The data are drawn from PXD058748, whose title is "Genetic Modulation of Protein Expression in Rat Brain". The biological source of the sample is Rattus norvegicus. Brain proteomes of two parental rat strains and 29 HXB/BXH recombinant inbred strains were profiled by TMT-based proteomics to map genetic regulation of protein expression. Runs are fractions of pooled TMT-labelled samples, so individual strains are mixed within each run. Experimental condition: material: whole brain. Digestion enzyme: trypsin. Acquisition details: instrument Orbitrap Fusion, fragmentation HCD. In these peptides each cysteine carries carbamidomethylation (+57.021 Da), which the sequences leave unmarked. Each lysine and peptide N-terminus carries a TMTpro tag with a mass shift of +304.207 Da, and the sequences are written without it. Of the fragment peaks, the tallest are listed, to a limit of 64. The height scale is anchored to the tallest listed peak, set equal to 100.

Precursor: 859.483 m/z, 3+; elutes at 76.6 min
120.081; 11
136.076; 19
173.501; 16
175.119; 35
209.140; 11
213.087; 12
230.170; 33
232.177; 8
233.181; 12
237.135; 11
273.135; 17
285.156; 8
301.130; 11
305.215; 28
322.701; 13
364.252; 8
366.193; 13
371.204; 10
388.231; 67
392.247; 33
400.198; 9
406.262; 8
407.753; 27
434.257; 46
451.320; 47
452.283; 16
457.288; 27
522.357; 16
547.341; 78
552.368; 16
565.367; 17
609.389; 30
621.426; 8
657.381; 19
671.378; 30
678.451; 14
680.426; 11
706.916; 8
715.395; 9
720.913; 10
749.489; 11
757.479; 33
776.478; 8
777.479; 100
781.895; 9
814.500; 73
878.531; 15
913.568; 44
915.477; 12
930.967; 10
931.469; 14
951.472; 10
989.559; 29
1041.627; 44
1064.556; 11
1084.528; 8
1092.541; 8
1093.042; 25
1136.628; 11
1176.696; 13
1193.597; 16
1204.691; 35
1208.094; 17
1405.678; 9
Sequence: ELPLGVQYHVFPDPAGTK [99%]
PTMs: only the fixed ones
Calculated monoisotopic mass: 2575.4296 Da
Explained intensity: 57%
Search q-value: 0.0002
Taxon: Rattus norvegicus
Neutral mass: 2575.427 Da
Order not shown by the fragments: P3-L4, P12-D13
Fragment ions:
120.081; 11 "imm(F)"
136.076; 19 "imm(Y)"
173.501; 16 "none"
175.119; 35 "none"
209.140; 11 "internal HV-CO"
213.087; 12 "internal PD"
230.170; 33 "none"
232.177; 8 "none"
233.181; 12 "none"
237.135; 11 "internal HV"
273.135; 17 "internal YH-CO"
285.156; 8 "internal GVQ"
301.130; 11 "internal YH"
305.215; 28 "cleaved tag"
322.701; 13 "none"
364.252; 8 "none"
366.193; 13 "none"
371.204; 10 "none"
388.231; 67 "none"
392.247; 33 "none"
400.198; 9 "internal YHV"
406.262; 8 "a1"
407.753; 27 "none"
434.257; 46 "b1"
451.320; 47 "y1"
452.283; 16 "none"
457.288; 27 "none"
522.357; 16 "none"
547.341; 78 "b2"
552.368; 16 "y2"
565.367; 17 "none"
609.389; 30 "y3"
621.426; 8 "none"
657.381; 19 "none"
671.378; 30 "b9++"
678.451; 14 "none"
680.426; 11 "y4"
706.916; 8 "none"
715.395; 9 "none"
720.913; 10 "b10++"
749.489; 11 "none"
757.479; 33 "b4"
776.478; 8 "none"
777.479; 100 "y5"
781.895; 9 "none"
814.500; 73 "b5"
878.531; 15 "none"
913.568; 44 "b6"
915.477; 12 "none"
930.967; 10 "none"
931.469; 14 "none"
951.472; 10 "none"
989.559; 29 "y7"
1041.627; 44 "b7"
1064.556; 11 "none"
1084.528; 8 "none"
1092.541; 8 "none"
1093.042; 25 "none"
1136.628; 11 "y8"
1176.696; 13 "a8"
1193.597; 16 "none"
1204.691; 35 "b8"
1208.094; 17 "none"
1405.678; 9 "none"
Likely also present: SPPELGERPDEIGFIMDNVR/3 at m/z 859.11, with y1 175.12, y3 388.23, b4 715.40, y8 951.47, y9 1064.56, y10 1193.60, y12 1405.68